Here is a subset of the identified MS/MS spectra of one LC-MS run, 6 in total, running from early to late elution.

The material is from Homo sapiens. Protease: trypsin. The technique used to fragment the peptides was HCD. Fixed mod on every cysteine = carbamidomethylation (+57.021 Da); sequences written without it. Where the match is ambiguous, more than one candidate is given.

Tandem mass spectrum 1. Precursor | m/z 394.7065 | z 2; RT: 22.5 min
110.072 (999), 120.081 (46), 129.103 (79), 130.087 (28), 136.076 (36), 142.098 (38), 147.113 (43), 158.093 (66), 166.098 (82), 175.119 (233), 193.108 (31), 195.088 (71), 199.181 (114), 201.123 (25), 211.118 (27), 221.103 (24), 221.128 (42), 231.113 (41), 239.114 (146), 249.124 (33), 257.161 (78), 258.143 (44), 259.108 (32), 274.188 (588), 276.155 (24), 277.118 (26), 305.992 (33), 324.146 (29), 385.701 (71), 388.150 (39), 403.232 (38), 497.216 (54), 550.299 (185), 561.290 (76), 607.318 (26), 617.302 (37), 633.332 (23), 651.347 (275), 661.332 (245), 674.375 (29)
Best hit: HTFEVR (0.99)
Protein: DNA polymerase epsilon catalytic subunit A (POLE, Q07864)
Protein positions: 1551-1556
Measured neutral mass: 787.398 Da
Fragment annotation:
110.072 immonium H
120.081 immonium F
158.093 y1-NH3
175.119 y1
211.118 a2
221.103 b2-H2O
221.128 internal-TF-CO
231.113 internal-TF-H2O
239.114 b2
249.124 internal-TF
257.161 y2-NH3
259.108 internal-FE-H2O
274.188 y2
277.118 internal-FE
385.701 parent-H2O^2+
403.232 y3
497.216 b4-H2O
550.299 y4
633.332 y5-H2O
651.347 y5

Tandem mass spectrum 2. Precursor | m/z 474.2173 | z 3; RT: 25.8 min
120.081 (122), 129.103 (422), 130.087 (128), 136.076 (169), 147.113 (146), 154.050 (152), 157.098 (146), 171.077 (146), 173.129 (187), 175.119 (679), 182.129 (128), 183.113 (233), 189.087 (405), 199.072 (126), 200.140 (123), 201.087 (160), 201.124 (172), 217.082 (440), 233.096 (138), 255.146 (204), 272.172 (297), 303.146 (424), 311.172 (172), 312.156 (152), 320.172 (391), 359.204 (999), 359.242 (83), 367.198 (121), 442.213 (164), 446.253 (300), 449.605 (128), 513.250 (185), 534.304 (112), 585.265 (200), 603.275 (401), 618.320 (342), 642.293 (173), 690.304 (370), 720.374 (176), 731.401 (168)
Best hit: QVTMAEASEDSPR (0.90)
Protein: DNA polymerase epsilon catalytic subunit A (POLE, Q07864)
Protein positions: 1194-1206
Measured neutral mass: 1419.630 Da
Fragment annotation:
173.129 internal-VT-CO
175.119 y1
183.113 internal-VT-H2O
189.087 internal-SE-CO
199.072 internal-SE-H2O
200.140 a2
201.087 internal-AE
201.124 internal-VT
217.082 internal-SE
233.096 internal-TM
255.146 y2-NH3
272.172 y2
311.172 b3-H2O
312.156 b3-NH3
359.204 y3
442.213 b4-H2O
513.250 b5-H2O
585.265 y5-H2O
603.275 y5
642.293 b6-H2O
690.304 y6

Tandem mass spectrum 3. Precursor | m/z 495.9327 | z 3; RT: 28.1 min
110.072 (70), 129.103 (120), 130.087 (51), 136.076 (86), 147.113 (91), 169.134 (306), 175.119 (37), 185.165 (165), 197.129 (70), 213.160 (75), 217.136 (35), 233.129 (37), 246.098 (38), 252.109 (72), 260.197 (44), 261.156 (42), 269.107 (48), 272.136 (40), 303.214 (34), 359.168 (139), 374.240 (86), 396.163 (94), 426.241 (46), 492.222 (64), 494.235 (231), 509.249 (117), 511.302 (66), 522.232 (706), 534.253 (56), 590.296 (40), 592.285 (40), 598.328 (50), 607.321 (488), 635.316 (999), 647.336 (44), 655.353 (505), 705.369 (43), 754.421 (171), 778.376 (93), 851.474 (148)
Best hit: RDSYLPVGSHNLK (0.99)
Protein: DNA polymerase epsilon catalytic subunit A (POLE, Q07864)
Protein positions: 413-425
Measured neutral mass: 1484.776 Da
Fragment annotation:
110.072 immonium H
129.103 y1-H2O
130.087 y1-NH3
136.076 immonium Y
147.113 y1
169.134 internal-PV-CO
197.129 internal-PV
252.109 internal-HN
260.197 y2
272.136 b2
359.168 b3
374.240 y3
396.163 internal-GSHN
426.241 y8^2+
494.235 a4
511.302 y4
522.232 b4
592.285 internal-PVGSHN
598.328 y5
607.321 a5
635.316 b5
655.353 y6
754.421 y7
851.474 y8

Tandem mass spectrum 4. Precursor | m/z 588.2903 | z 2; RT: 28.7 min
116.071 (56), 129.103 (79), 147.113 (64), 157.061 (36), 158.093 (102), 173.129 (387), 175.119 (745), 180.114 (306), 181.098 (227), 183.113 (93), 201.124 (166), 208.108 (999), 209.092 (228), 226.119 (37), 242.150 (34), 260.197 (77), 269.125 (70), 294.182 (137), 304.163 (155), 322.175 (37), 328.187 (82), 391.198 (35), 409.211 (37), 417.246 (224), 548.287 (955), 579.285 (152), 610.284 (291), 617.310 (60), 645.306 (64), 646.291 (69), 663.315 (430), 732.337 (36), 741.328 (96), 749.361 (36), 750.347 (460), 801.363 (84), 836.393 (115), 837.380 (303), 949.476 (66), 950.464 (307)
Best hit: QPLSSN[Deamidated]MIER (0.99)
Protein: DNA polymerase epsilon subunit 2 (POLE2, P56282)
Protein positions: 55-64
Measured neutral mass: 1174.566 Da
Fragment annotation:
158.093 y1-NH3
173.129 internal-LS-CO
175.119 y1
183.113 internal-LS-H2O
201.124 internal-LS
208.108 b2-H2O
209.092 b2-NH3
226.119 b2
304.163 y2
322.175 b3-NH3
409.211 b4-NH3
417.246 y3
548.287 y4
579.285 parent-H2O^2+
610.284 b6-H2O
645.306 y5-H2O
646.291 y5-NH3
663.315 y5
732.337 y6-H2O
741.328 b7-H2O
750.347 y6
837.380 y7
950.464 y8

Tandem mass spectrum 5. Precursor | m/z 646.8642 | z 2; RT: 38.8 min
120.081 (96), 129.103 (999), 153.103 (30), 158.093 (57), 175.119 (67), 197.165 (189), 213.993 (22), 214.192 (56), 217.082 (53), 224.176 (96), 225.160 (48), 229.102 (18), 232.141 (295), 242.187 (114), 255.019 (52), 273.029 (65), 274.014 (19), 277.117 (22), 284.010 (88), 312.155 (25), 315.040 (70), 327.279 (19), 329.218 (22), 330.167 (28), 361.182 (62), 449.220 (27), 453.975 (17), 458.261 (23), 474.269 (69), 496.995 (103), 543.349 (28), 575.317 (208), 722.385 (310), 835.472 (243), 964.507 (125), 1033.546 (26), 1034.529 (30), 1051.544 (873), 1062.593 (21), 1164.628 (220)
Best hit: KISELFTLEGR (0.99)
Protein: DNA polymerase epsilon catalytic subunit A (POLE, Q07864)
Protein positions: 1182-1192
Measured neutral mass: 1291.714 Da
Fragment annotation:
120.081 immonium F
158.093 y1-NH3
175.119 y1
214.192 a2
217.082 internal-SE
224.176 b2-H2O
225.160 b2-NH3
232.141 y2
242.187 b2
312.155 internal-ISE-H2O
329.218 b3
330.167 internal-ISE
361.182 y3
458.261 b4
474.269 y4
575.317 y5
722.385 y6
835.472 y7
964.507 y8
1051.544 y9
1164.628 y10

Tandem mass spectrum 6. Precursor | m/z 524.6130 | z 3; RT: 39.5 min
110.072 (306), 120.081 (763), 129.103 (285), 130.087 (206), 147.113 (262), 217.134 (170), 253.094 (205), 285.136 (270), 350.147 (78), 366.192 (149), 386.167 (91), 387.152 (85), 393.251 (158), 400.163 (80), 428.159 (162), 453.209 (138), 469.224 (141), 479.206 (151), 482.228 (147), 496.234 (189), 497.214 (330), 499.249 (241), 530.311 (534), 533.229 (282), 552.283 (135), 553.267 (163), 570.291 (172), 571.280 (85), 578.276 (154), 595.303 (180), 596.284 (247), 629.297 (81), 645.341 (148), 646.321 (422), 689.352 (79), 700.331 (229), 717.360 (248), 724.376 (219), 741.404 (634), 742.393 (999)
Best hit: FPSSNLAIPN[Deamidated]HFVK (0.95)
Protein: DNA polymerase epsilon subunit 2 (POLE2, P56282)
Protein positions: 430-443
Measured neutral mass: 1570.817 Da
Fragment annotation:
110.072 immonium H
120.081 immonium F
129.103 y1-H2O
130.087 y1-NH3
147.113 y1
217.134 a2
253.094 internal-N[Deamidated]H
285.136 internal-HF
350.147 internal-PN[Deamidated]H
386.167 internal-PSSN
393.251 y3
400.163 internal-N[Deamidated]HF
497.214 internal-PN[Deamidated]HF
499.249 internal-PSSNL
530.311 y4
570.291 internal-PSSNLA
596.284 internal-PN[Deamidated]HFV
629.297 b6-NH3
645.341 y5
646.321 b6
700.331 b7-NH3
717.360 b7
742.393 y6